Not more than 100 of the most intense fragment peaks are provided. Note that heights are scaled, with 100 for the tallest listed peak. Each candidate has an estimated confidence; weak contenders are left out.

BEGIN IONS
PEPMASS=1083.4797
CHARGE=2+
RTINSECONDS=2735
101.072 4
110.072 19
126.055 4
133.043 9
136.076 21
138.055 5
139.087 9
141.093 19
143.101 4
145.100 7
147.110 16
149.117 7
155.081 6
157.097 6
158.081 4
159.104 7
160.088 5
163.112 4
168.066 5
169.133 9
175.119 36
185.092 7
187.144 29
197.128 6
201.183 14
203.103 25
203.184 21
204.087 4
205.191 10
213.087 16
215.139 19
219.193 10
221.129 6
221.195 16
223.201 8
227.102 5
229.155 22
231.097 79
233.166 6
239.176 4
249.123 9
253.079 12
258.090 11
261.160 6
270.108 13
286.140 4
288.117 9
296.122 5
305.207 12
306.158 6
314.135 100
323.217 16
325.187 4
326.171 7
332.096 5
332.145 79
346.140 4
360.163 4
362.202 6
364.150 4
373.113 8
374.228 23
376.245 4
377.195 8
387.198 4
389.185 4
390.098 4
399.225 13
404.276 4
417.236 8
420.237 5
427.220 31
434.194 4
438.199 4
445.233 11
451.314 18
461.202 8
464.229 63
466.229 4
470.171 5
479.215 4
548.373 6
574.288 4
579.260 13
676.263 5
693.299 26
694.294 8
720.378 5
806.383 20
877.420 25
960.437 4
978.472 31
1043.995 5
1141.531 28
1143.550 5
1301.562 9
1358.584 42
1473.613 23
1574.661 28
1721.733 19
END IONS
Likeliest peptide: TETIFTDGC[+57.0215]YTALNDSAMR (prob. 99%)
Modifications: carbamidomethylation on C9 | Theoretical neutral mass: 2164.9405 Da | Explained intensity: 62% | Precursor neutral mass: 2164.945 Da | Order not fixed by the main ion series: T1-E2
Labelled peaks: 175.119 y1 | 306.158 y2 | 377.195 y3 | 464.229 y4 | 579.260 y5 | 693.299 y6 | 806.383 y7 | 877.420 y8 | 978.472 y9 | 1141.531 y10 | 1301.562 y11 | 1358.584 y12 | 1473.613 y13 | 1574.661 y14 | 1721.733 y15 | 231.097 b2 | 332.145 b3 | 445.233 b4 | 213.087 b2-H2O | 314.135 b3-H2O | 427.220 b4-H2O | 574.288 b5-H2O | 203.103 a2 | 417.236 a4 | 187.144 internal TI-CO | 197.128 internal TI-H2O | 215.139 internal TI | 221.129 internal FT-CO | 233.166 internal IF-CO | 249.123 internal FT | 261.160 internal IF | 346.140 internal FTD-H2O | 364.150 internal FTD | 133.043 C(cam) immonium | 136.076 Y immonium

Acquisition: Sample from Penaeus vannamei. Recorded for this sample: material: hepatopancreas; treatment: white spot syndrome virus infection; time: 12 h post infection. The protease used was trypsin. Instrument: Q Exactive HF.